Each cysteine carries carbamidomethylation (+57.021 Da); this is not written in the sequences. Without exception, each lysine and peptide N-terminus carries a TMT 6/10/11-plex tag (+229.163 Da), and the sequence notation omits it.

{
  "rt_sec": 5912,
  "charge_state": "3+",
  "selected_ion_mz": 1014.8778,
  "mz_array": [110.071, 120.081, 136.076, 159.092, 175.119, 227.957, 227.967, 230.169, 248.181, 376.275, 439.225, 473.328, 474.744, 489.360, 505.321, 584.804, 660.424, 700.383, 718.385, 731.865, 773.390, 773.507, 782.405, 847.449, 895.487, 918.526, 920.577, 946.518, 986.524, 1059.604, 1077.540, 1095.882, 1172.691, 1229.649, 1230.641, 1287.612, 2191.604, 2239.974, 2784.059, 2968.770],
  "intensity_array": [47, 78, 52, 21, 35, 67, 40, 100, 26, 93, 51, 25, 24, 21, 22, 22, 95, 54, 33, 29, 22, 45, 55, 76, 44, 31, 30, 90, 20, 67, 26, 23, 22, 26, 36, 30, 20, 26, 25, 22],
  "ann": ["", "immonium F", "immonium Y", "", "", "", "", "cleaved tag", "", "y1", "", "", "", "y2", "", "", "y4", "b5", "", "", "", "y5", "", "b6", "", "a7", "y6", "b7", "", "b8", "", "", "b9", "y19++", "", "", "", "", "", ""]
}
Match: AGVQDFVLLENYQSEEAFIGNLK, 99%
Monoisotopic mass: 3041.6115 Da; Share of listed intensity explained: 53%; Cleavages seen: 11 of 22; Measured neutral mass: 3041.612 Da; Stretches of unproven order: A1-Q4, E10-A17, G20-N21

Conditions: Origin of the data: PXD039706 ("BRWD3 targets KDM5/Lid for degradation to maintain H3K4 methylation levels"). Origin (species): Drosophila melanogaster. Experimental condition: material: embryos; time: 18-24 h after egg laying; extract: anti-HA immunoprecipitation; mixed conditions: BRWD3-HA IP and Oregon-R control IP, 3 replicates each. For digestion, trypsin was used. The mass spectrometer used was Orbitrap Fusion, with HCD as the fragmentation method.